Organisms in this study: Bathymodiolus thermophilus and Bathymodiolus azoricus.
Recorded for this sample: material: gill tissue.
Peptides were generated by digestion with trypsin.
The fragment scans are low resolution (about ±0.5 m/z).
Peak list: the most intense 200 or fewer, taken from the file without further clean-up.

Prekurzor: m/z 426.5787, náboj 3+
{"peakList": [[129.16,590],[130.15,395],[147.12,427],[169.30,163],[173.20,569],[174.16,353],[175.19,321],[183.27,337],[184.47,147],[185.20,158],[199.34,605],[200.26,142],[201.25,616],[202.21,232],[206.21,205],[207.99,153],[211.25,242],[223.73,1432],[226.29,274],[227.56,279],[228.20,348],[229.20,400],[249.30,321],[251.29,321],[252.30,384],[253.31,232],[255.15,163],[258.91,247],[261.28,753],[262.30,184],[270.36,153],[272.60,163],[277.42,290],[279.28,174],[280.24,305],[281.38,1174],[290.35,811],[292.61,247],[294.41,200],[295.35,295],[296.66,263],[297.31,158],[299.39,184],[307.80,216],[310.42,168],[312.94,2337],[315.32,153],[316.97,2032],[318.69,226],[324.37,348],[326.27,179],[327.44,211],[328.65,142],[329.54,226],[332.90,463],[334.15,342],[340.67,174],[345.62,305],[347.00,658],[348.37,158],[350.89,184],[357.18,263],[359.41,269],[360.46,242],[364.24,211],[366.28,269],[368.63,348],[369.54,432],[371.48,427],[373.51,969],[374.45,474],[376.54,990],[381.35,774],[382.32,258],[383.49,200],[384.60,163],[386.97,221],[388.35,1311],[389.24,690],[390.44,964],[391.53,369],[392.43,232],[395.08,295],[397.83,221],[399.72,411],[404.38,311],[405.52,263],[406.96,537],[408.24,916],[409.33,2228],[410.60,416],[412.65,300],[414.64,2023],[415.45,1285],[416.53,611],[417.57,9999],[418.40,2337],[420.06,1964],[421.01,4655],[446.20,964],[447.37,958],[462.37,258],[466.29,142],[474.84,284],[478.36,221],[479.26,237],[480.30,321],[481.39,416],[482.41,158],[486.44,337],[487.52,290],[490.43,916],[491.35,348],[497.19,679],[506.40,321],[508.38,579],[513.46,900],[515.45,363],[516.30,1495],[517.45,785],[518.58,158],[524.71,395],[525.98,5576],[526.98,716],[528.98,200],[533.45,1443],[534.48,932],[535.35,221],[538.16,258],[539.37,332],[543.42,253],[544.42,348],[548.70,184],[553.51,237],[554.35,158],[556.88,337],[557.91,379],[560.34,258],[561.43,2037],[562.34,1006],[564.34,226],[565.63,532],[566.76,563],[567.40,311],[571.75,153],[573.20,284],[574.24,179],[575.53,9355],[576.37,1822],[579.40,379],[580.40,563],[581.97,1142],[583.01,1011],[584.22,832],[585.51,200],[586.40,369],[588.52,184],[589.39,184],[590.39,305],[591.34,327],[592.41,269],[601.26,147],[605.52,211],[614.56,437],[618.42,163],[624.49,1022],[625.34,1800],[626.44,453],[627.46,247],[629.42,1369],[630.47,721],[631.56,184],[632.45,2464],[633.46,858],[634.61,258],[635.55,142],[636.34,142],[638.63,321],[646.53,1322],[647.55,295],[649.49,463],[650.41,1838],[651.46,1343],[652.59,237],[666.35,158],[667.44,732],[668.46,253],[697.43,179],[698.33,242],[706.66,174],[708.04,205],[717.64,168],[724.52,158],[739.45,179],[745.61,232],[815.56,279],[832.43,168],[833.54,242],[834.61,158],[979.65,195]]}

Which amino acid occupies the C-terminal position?
K, lysine.

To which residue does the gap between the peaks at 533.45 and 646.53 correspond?
Between the peaks lies a gap of 113.08, matching leucine or isoleucine (L/I), for which the residue mass is 113.08.

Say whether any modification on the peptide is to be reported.
Modifications to report: none.

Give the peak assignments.
446.20 = y4; 223.73 = y4²⁺; 561.43 = y5; 632.45 = y6; 316.97 = y6²⁺; 745.61 = y7; 373.51 = y7²⁺; 490.43 = y9²⁺; 525.98 = y10²⁺; 575.53 = y11²⁺; 228.20 = b2; 462.37 = b4; 533.45 = b5; 646.53 = b6; 516.30 = b5-NH3; 281.38 = b3-H2O or y5²⁺; 421.01 = p-H2O³⁺; 562.34 = y5 13C; 633.46 = y6 13C; 647.55 = b6 13C

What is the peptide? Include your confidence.
1. KVAYALADGNKK (prob. 99%)

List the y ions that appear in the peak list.
y4, y5, y6, y7, y9, y10 and y11.

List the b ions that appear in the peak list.
b2, b4, b5 and b6.

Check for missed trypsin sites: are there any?
The chain stayed uncut after K1 and K11, which makes 2.

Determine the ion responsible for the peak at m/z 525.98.
Assignment for m/z 525.98: y10²⁺, i.e. the last 10 residues (AYALADGNKK), charge 2+.